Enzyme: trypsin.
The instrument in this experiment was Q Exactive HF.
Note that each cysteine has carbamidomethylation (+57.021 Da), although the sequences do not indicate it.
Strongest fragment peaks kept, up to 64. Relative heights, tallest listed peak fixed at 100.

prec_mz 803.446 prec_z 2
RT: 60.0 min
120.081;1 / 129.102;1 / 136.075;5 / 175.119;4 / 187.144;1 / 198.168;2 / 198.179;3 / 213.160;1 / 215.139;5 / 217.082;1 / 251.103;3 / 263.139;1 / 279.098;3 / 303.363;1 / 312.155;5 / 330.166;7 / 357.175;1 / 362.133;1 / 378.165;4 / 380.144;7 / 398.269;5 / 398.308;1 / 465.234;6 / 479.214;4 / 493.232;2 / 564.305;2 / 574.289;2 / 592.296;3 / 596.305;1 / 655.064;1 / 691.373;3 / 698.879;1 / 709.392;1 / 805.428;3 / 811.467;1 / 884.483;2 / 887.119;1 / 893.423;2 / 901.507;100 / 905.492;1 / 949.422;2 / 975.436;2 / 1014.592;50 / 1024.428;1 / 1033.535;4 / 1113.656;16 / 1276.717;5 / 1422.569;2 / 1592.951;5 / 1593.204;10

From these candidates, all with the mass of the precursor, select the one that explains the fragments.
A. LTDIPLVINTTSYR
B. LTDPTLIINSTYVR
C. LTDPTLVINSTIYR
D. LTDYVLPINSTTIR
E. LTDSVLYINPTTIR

D. Count the b and y ions that match: 4 for A, 4 for B, 4 for C, 10 for D and 5 for E.

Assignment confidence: 99%
Annotation: 175.119 [y1], 691.373 [y6], 901.507 [y8], 1014.592 [y9], 1113.656 [y10], 1276.717 [y11], 215.139 [b2], 330.166 [b3], 493.232 [b4], 592.296 [b5], 884.483 [y8-NH3], 312.155 [b3-H2O], 574.289 [b5-H2O], 187.144 [a2], 465.234 [a4], 564.305 [a5], 213.160 [int. VL], 217.082 [int. TD], 251.103 [int. DY-CO], 263.139 [int. YV], 279.098 [int. DY], 362.133 [int. TDY-H2O], 378.165 [int. DYV], 380.144 [int. TDY], 479.214 [int. TDYV], 136.075 [imm Y]